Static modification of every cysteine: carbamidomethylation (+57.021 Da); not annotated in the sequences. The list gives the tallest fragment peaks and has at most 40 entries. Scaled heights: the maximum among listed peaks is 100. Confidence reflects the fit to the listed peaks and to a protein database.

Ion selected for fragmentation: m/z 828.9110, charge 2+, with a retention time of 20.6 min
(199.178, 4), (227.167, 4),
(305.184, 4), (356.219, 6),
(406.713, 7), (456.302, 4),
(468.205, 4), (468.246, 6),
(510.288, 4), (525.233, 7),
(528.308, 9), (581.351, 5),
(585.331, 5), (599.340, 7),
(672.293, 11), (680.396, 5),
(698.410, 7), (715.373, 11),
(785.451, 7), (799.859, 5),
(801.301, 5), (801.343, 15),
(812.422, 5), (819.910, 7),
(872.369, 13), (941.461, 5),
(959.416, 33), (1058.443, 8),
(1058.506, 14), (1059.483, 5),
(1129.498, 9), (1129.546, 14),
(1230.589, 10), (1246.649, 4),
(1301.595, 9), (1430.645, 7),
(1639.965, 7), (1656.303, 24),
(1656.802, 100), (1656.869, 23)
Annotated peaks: 305.18 (y(3)), 468.21 (y(4)), 525.23 (y(5)), 672.29 (y(6)), 801.34 (y(7)), 872.37 (y(8)), 959.42 (y(9)), 1129.50 (y(11)), 1230.59 (y(12)), 1301.60 (y(13)), 1430.65 (y(14)), 356.22 (b(3)), 528.31 (b(5)), 599.34 (b(6)), 698.41 (b(7)), 785.45 (b(8)), 510.29 (b(5)-H2O), 680.40 (b(7)-H2O), 199.18 (a(2)), 819.91 (precursor-H2O 2+)
Assignment: LIEATAVSAEFGM[+31.9898]TGK [90%]
Explained intensity: 41%; Cleavages seen: 12 of 15; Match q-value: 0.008; Neutral mass: 1655.807 Da; Order not fixed by the main ion series: T14-K16

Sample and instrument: The protease here was trypsin. MS used: TripleTOF 5600.